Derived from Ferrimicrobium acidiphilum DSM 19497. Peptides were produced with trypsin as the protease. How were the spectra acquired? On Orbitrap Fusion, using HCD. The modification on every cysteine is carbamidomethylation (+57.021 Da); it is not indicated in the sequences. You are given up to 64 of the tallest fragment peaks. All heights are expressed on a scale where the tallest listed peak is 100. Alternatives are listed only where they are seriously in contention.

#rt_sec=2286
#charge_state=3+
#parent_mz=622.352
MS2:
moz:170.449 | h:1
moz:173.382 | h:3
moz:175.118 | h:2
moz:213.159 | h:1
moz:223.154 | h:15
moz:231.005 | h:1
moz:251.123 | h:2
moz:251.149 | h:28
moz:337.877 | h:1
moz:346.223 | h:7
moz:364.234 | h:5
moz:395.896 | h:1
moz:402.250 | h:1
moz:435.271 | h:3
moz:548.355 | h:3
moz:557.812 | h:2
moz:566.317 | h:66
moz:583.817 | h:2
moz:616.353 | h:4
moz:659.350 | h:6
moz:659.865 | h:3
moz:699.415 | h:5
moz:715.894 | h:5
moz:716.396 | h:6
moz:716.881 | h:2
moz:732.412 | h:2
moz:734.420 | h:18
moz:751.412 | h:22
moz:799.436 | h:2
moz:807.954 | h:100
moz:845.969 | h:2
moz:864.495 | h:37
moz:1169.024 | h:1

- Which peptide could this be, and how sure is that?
  HLLALADFRQ(deam)PSLINR, probability 0.98

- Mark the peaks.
  y1 at 175.118, y3 at 402.250, y6 at 699.415, y9++ at 566.317, y11++ at 659.350, y12++ at 715.894, y13++ at 751.412, y14++ at 807.954, y15++ at 864.495, b2 at 251.149, b3 at 364.234, b4 at 435.271, b5 at 548.355, b7 at 734.420, b10++ at 583.817, b13++ at 732.412, b15++ at 845.969, y14-NH3++ at 799.436, b3-H2O at 346.223, a2 at 223.154, precursor-H2O+++ at 616.353, y12++ 13C at 716.396

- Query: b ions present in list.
  b2, b3, b4, b5, b7, b10, b13 and b15.

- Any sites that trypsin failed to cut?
  Uncut after R9; total 1.

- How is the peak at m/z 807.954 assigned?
  The ion at m/z 807.954 is y14++, corresponding to the last 14 residues (LALADFRQPSLINR), charge 2+.

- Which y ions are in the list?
  y1, y3, y6, y9, y11, y12, y13, y14 and y15.